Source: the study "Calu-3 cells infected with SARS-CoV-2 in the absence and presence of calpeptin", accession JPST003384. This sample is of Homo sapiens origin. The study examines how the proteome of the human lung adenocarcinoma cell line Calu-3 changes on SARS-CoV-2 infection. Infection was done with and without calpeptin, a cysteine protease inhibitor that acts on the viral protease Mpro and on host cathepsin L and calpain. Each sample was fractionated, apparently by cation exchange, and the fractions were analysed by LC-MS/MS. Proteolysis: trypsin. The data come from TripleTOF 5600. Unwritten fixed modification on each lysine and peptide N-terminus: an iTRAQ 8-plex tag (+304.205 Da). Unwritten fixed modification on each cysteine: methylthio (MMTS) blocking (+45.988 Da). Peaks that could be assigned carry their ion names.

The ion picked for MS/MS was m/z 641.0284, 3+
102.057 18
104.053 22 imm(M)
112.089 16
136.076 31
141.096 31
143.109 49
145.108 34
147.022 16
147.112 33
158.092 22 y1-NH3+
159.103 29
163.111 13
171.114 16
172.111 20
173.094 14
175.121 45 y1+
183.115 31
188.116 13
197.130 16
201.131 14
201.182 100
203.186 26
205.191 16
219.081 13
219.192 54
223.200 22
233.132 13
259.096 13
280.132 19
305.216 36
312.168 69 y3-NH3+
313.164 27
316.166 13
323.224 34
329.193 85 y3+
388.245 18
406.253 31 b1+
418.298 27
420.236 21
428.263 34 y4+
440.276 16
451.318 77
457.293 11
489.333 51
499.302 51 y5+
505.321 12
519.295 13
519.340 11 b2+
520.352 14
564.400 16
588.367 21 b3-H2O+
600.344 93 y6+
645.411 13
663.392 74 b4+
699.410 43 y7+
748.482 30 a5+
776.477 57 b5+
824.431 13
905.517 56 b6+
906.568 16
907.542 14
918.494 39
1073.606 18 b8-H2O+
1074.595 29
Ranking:
  TLSGLEVSMVTAVPGR: near certain, 99%
Calculated monoisotopic mass: 1920.0657 Da; Intensity explained: 39%; Bond coverage: 11 of 15; Protein: Glutathione reductase, mitochondrial (GSR, P00390); Organism: Homo sapiens; Precursor neutral mass: 1920.063 Da; Order not fixed by the main ion series: S3-G4, V7-M9, P14-G15